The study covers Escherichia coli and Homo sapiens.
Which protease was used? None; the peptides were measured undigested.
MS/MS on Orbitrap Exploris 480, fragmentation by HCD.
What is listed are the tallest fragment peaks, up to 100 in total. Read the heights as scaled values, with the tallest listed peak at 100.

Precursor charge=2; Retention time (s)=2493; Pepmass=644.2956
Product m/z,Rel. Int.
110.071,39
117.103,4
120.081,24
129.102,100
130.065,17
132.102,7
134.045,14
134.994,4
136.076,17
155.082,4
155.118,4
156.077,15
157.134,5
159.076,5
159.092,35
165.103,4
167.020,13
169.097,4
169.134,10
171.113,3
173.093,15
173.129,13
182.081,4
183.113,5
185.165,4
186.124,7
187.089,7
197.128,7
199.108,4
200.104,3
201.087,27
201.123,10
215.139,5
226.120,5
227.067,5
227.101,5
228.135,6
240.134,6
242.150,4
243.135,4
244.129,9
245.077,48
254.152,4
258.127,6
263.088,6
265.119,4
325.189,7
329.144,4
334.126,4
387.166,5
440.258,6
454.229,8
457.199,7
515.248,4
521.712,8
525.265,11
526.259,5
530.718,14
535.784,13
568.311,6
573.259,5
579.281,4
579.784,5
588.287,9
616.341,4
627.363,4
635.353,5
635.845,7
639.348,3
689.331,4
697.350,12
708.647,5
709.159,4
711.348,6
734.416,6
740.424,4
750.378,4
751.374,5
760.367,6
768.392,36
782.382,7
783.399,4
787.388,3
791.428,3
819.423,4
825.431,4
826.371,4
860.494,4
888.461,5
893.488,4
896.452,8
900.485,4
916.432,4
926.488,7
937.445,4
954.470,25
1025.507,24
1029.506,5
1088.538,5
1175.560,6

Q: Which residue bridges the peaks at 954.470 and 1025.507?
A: The interval measures 71.037 and matches alanine (A), residue mass 71.037.

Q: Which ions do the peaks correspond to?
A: 134.045 y1; 159.092 imm W; 226.120 b2-H2O; 227.101 b2-NH3; 244.129 b2; 245.077 y2-H2O; 263.088 y2; 325.189 internal PVQ; 329.144 internal QEA; 334.126 y3; 387.166 internal EAW; 454.229 internal PVQE; 525.265 internal PVQEA; 568.311 b5; 697.350 b6; 711.348 internal PVQEAW; 750.378 b7-H2O; 768.392 b7; 937.445 b8-NH3; 954.470 b8; 1025.507 b9

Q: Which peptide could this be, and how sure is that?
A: {"KDPVQEAWAED": "99%"}

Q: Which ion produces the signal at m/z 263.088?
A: The signal at m/z 263.088 is annotated y2: the last 2 residues (ED), charge 1+.

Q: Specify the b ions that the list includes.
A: b2, b5, b6, b7, b8 and b9.